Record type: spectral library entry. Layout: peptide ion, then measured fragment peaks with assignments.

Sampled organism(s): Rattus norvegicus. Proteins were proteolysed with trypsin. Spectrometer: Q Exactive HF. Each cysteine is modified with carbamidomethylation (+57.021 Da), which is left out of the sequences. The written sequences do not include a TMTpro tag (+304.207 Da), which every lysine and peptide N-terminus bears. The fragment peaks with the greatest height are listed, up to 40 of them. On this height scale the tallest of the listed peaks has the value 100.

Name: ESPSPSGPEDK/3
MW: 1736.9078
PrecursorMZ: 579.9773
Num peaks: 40
155.082 14 int GP
157.097 9 int SP-CO
167.082 10 int SP-H2O
185.092 8 int SP
199.108 12 int PE-CO
224.103 12 int PSG-H2O
227.103 12 int PE
230.170 8
242.114 5 int PSG
284.124 7 int GPE
305.214 9 cleaved tag
342.130 7 int PED
388.288 8
399.152 4 int GPED
406.263 3 a1
434.257 30 b1
451.320 43 y1
493.294 4 a2
503.278 9 b2-H2O
521.289 57 b2
566.347 67 y2
618.341 3 b3
675.368 4
677.379 45 y3-H2O
687.363 34 b4-H2O
695.390 43 y3
704.372 4
705.374 100 b4
774.433 11 y4-H2O
792.442 80 y4
849.464 27 y5
861.464 9 a6
871.448 7 b6-H2O
889.459 17 b6
918.485 8 y6-H2O
928.469 11 b7-H2O
936.496 20 y6
946.480 23 b7
1033.548 16 y7
1158.711 3
Est. probability: 99%

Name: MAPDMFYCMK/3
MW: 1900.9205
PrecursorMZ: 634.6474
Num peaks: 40
110.071 9
120.081 33 immonium F
136.076 22 immonium Y
175.119 5
181.097 3
230.170 6
305.215 5 cleaved tag
323.225 3
389.215 3
390.218 4
406.262 4
418.299 4
436.255 6 b1
451.320 22 y1
489.336 3
505.331 6
507.292 10 b2
519.346 3
562.388 2
582.361 13 y2
606.378 6
616.277 3
616.362 3
652.400 5
719.373 34 b4
742.392 12 y3
751.469 4
822.418 3 a5
850.412 24 b5
857.444 3
864.556 2
905.454 4 y4
969.485 4 a6
997.481 10 b6
1032.609 3
1084.571 3
1155.608 7
1254.678 4
1267.738 100
1423.804 3
Est. probability: 99%

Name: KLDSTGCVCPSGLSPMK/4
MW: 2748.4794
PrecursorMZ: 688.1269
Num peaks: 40
110.071 6
153.102 5
157.097 8 int PS-CO
185.092 7 int PS
201.106 6
224.103 9 int PSG-H2O
230.170 6
242.113 8 int PSG
305.214 5 cleaved tag
327.203 5
442.230 5 int PSGLS
451.320 34 y1
582.360 29 y2
679.413 100 y3
737.516 5 b1
766.445 34 y4
965.627 20 b3
1029.557 5
1052.659 6 b4
1120.636 7 y8
1153.707 14 b5
1210.728 24 b6
1214.663 10
1219.684 18
1279.750 32
1342.765 31 a7
1370.759 97 b7
1375.805 43
1378.818 15
1441.833 18 a8
1445.743 5
1469.828 70 b8
1473.736 6
1538.849 20
1601.863 36 a9
1629.858 77 b9
1813.941 8 b11
1841.971 5
1852.952 9 b12-H2O
1870.962 12 b12
Est. probability: 99%

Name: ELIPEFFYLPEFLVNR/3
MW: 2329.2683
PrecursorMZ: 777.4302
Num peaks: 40
120.081 74 immonium F
136.076 24 immonium Y
159.092 10
175.119 7 y1
199.108 9 int PE-CO
227.103 25 int PE
230.170 5
283.144 5
305.215 6 cleaved tag
335.139 6
348.257 20
374.171 18 int PEF
416.166 5
434.257 11 b1
451.320 26
487.255 5 int IPEF
522.357 7
547.341 27 b2
564.404 8
605.395 6
622.385 5
632.431 6 a3
648.383 15 y5
660.426 87 b3
719.424 5
731.461 6
761.454 6
831.491 9
857.451 6 y7-NH3
874.478 100 y7
886.521 43 b5
914.526 6
987.563 18 y8
1005.528 6
1033.590 24 b6
1103.603 5
1150.627 17 y9
1180.658 9 b7
1297.696 10 y10
1553.854 6 b10
Est. probability: 99%

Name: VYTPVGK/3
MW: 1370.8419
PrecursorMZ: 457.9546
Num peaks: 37
110.071 1
136.076 18 immonium Y
169.133 30 int PV-CO
171.113 1
197.128 6 int PV
230.170 6
233.180 3
247.108 1
254.150 1 int PVG
305.214 10 cleaved tag
376.288 11 a1
388.289 2
392.246 2
403.280 2
404.283 50 b1
418.299 1
451.320 13 y1
507.339 4
508.341 100 y2
516.346 2
539.351 6 a2
544.343 1
566.341 2
567.346 54 b2
606.406 1
607.410 31 y3
617.394 2
622.388 3
624.367 23
624.404 2
640.399 9 a3
649.381 1
650.383 41 b3-H2O
667.392 2
668.394 66 b3
704.463 20 y4
719.441 5
Est. probability: 99%